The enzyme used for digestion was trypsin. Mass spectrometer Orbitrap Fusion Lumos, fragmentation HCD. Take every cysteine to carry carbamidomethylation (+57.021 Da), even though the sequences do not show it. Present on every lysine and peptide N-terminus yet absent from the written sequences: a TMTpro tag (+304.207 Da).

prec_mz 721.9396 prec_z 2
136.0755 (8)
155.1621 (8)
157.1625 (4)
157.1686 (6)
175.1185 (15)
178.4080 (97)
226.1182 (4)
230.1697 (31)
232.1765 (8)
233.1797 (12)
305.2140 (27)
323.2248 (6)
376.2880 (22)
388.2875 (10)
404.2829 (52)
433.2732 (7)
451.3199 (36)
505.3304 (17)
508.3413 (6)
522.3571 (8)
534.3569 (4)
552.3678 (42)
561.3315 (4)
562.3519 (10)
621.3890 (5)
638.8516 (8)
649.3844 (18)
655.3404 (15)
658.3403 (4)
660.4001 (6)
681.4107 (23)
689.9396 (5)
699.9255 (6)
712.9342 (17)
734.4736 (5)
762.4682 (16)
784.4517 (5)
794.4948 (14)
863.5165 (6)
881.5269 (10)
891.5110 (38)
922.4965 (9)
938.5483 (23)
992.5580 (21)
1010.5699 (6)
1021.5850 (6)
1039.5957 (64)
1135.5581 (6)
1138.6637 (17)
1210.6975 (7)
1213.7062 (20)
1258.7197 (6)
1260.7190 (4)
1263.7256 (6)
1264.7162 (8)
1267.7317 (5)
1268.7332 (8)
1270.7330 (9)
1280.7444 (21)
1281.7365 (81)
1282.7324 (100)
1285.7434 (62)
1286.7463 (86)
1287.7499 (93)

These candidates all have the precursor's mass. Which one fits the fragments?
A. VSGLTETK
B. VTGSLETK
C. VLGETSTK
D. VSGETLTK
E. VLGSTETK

Answer: B, VTGSLETK. The b and y ion matches total 8 for A, 14 for B, 6 for C, 6 for D and 8 for E.

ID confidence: 99%
Annotation: 451.3199: y1 +K, 552.3678: y2 +T, 681.4107: y3 +E, 794.4948: y4 +L, 881.5269: y5 +S, 938.5483: y6 +G, 1039.5957: y7 +T, 404.2829: b1 +V, 505.3304: b2 +T, 562.3519: b3 +G, 649.3844: b4 +S, 762.4682: b5 +L, 891.5110: b6 +E, 992.5580: b7 +T, 863.5165: y5-H2O, 1021.5850: y7-H2O, 376.2880: a1, 534.3569: a3, 621.3890: a4, 734.4736: a5, 712.9342: precursor-H2O²⁺, 305.2140: tag ion